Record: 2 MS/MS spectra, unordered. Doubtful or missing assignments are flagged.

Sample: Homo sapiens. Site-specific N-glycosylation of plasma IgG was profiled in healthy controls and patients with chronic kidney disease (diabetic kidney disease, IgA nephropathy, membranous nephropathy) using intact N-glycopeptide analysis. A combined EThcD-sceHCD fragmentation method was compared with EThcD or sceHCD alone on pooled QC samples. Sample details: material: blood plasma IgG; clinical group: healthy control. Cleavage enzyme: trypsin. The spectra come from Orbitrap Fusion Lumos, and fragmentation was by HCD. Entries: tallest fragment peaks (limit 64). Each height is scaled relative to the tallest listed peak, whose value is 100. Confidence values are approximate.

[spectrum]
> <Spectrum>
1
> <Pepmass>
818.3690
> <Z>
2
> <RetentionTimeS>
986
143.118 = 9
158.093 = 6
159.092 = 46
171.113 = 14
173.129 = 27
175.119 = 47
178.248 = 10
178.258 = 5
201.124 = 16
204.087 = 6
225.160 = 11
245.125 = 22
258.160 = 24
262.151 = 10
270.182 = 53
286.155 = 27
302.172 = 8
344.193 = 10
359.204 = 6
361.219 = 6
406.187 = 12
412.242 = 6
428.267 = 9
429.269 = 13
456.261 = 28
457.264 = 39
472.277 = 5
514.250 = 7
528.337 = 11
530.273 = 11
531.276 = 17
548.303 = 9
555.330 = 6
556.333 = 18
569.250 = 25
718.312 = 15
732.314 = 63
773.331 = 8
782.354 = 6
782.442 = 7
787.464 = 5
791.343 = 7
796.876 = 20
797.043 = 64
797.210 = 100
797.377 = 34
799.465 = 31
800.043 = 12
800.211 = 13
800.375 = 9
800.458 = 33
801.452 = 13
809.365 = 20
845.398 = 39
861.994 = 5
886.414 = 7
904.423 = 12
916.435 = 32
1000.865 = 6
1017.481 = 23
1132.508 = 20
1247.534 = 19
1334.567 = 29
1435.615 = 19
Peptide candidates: unassigned

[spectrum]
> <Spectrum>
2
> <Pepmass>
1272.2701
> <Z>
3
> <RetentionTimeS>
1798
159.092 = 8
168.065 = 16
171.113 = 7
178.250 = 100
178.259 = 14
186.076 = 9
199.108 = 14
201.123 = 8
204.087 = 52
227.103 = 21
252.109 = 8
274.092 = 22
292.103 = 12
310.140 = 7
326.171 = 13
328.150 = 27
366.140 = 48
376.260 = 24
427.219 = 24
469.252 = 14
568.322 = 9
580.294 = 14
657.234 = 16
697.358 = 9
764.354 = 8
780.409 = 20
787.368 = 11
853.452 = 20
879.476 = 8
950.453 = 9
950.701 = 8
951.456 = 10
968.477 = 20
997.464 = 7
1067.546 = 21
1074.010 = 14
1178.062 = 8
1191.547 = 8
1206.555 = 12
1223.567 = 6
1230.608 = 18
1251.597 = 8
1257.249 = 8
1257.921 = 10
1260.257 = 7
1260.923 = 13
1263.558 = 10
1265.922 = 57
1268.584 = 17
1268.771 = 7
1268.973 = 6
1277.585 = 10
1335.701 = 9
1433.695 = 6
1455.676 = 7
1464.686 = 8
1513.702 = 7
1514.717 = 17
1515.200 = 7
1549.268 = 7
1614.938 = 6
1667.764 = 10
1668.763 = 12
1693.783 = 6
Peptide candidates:
  TPEVTC(+57.02)VVVDVSHEDPEVQ(+0.98)FKWYVDGVEVHNAK as its M+2 isotope (0.70)
  TPEVTC(+57.02)VVVDVSHEDPEVQFKWYVDGVEVHNAK as its M+3 isotope (0.20)
Either deamidation, or the instrument picked a heavier isotope.
From protein: Immunoglobulin heavy constant gamma 3 (IGHG3, P01860); Residues: 186-218; Organism: Homo sapiens
Identified fragments for the first candidate:
159.092 imm. W
171.113 a2
199.108 b2
201.123 y2-NH3
310.140 b3-H2O
326.171 int PEV
328.150 b3
427.219 b4
469.252 y4
568.322 y5
697.358 y6
787.368 b7
853.452 y8
951.456 y9-NH3
968.477 y9
1067.546 y10
1230.608 y11
1265.922 precursor-NH3^3
1455.676 y25-NH3^2
1667.764 b15
1668.763 b15 13C
1693.783 y29^2